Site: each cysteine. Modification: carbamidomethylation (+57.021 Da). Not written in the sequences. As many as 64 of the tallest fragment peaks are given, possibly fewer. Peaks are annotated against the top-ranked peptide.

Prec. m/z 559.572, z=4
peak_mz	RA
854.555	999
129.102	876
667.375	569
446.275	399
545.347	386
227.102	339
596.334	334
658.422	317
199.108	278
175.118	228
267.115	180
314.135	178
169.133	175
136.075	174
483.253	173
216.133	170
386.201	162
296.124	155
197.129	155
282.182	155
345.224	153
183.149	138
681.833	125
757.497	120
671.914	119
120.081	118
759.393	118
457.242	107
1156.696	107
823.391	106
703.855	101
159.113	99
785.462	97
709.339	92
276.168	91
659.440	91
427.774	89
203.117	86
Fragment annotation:
| m/z | ion |
|---|---|
| 175.118 | y1 |
| 345.224 | y3 |
| 446.275 | y4 |
| 545.347 | y5 |
| 658.422 | y6 |
| 757.497 | y7 |
| 854.555 | y8 |
| 427.774 | y8²⁺ |
| 1156.696 | y11 |
| 671.914 | y13²⁺ |
| 386.201 | b3 |
| 483.253 | b4 |
| 596.334 | b5 |
| 667.375 | b6 |
| 169.133 | PV-CO internal |
| 197.129 | PV internal |
| 199.108 | EP-CO internal |
| 216.133 | SK internal |
| 227.102 | EP internal |
| 282.182 | PIA internal |
| 296.124 | PES-H2O internal |
| 314.135 | PES internal |
Candidate sequences:
1. KQEPIAPESVSSKPVIVTGLR (99%)
Chemical formula: C99H171N27O31 | Calculated mass: 2234.2634 Da | Taxon: Rattus norvegicus | Residues whose order the peaks leave open: K1-E3, P7-E8, S9-V10, S11-K13, G19-L20

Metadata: The specimen is from Rattus norvegicus. Proteolytic enzyme: trypsin. Acquired on Q Exactive.